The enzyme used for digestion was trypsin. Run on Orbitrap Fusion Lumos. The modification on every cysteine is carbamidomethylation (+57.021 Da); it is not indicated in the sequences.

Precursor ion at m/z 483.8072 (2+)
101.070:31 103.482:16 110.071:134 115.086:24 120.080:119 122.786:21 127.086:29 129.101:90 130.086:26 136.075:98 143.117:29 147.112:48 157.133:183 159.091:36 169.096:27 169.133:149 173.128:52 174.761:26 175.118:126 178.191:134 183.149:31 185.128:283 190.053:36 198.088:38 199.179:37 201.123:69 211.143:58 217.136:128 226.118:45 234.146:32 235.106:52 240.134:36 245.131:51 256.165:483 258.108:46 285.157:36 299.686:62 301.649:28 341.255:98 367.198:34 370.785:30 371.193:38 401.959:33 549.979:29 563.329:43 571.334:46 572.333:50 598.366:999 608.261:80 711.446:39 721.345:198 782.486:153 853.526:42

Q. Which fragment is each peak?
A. a2 at 157.133, internal PA at 169.096, y1 at 175.118, internal IP-CO at 183.149, b2 at 185.128, internal IP at 211.143, internal PAA at 240.134, b3 at 256.165, y6 2+ at 299.686, y6 at 598.366, y7 at 711.446, y8 at 782.486, y9 at 853.526

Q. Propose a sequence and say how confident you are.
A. LAAIPAALAR
Probability correct: 99%

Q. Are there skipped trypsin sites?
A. No site was missed.

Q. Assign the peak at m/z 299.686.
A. The annotation at m/z 299.686 is y6 2+, which stands for the last 6 residues (PAALAR), charge 2+.